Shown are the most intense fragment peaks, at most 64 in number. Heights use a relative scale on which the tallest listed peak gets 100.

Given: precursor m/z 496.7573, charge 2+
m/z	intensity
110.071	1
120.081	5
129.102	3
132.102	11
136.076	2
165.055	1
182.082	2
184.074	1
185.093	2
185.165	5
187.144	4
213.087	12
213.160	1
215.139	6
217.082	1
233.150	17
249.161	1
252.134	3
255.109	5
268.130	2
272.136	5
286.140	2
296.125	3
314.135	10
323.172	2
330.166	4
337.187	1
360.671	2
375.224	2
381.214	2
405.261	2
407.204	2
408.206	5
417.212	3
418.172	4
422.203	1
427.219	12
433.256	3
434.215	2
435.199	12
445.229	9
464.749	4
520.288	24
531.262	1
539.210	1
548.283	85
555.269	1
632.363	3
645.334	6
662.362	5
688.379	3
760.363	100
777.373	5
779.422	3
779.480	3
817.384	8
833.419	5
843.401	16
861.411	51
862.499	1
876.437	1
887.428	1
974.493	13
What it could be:
* DRYLPDTL - 0.99
PTMs: none | Monoisotopic mass: 991.4975 Da | Share of listed intensity explained: 80% | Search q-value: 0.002 | Protein match: Catechol O-methyltransferase (COMT, P21964) | Position in protein: 195-202
Identified fragments: y1+ 132.102; y2+ 233.150; y4+ 445.229; b2+ 272.136; b3+ 435.199; b4+ 548.283; b5+ 645.334; b5++ 323.172; b6+ 760.363; b7+ 861.411; y2-H2O+ 215.139; y3-H2O+ 330.166; y4-H2O+ 427.219; b2-NH3+ 255.109; b3-NH3+ 418.172; b4-NH3+ 531.262; b7-H2O+ 843.401; b7-H2O++ 422.203; a3+ 407.204; a4+ 520.288; a7+ 833.419; int PD-CO 185.093; int PD 213.087; int DT 217.082; int PDT-H2O 296.125; int PDT 314.135; int RYL 433.256; imm. Y 136.076

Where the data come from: Taxonomy: Homo sapiens. Note that the peptides were measured with no protease digestion. Mass spectrometer: Orbitrap Ascend.